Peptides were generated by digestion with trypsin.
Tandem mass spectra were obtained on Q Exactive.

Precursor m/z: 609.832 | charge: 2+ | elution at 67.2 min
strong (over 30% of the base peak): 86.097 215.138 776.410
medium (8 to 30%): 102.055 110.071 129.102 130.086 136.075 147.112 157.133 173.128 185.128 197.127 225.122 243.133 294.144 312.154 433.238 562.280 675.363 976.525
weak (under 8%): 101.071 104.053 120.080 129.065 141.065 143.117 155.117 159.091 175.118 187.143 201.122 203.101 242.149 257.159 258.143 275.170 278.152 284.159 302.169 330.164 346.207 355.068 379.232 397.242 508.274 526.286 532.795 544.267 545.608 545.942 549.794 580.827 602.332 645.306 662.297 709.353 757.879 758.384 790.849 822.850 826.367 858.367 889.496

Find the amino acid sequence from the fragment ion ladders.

The precursor appears at m/z 609.832 with charge 2+; its neutral mass is 1217.649 Da.

Series: y; read from: C-terminus; start: water plus a proton (19.018):
y1 147.112: +128.094 = K
y2 275.170: +128.058 = Q
y3 346.207: +71.037 = A
y4 433.238: +87.031 = S
y5 562.280: +129.042 = E
y6 675.363: +113.083 = L/I
y7 776.410: +101.047 = T
y8 889.496: +113.086 = L/I
y9 976.525: +87.029 = S
Step from the final y ion to the whole peptide (MH+): 242.13 = possibly E + L/I, or K + N

b-ion ladder, read starting at the N-terminus, from a single proton (1.007):
b2 243.133: +242.126 = possibly E + L/I, or K + N
b3 330.164: +87.031 = S

What the steps support is [242.126 Da]SLTLESAQK; they leave the rest open. Leu and Ile weigh the same, so both are written L.

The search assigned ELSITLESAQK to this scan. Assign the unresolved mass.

EL weighs 242.127, for the gap of 242.126.
The whole peptide comes to 1217.650 Da, against 1217.649 measured.

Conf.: 99%
Peak annotations: 86.097: immonium L/I, 215.138: a2, 776.410: y7, 129.102: y1-H2O, 976.525: y9, 312.154: b3-H2O, 147.112: y1, 173.128: internal LS-CO, 675.363: y6, 433.238: y4, 562.280: y5, 243.133: b2, 102.055: a1, 225.122: b2-H2O, 130.086: y1-NH3, 889.496: y8, 101.071: immonium Q, 201.122: internal LS, 258.143: y2-NH3, 330.164: b3, 275.170: y2, 346.207: y3, 302.169: a3, 526.286: b5-H2O, 257.159: y2-H2O, 544.267: y5-H2O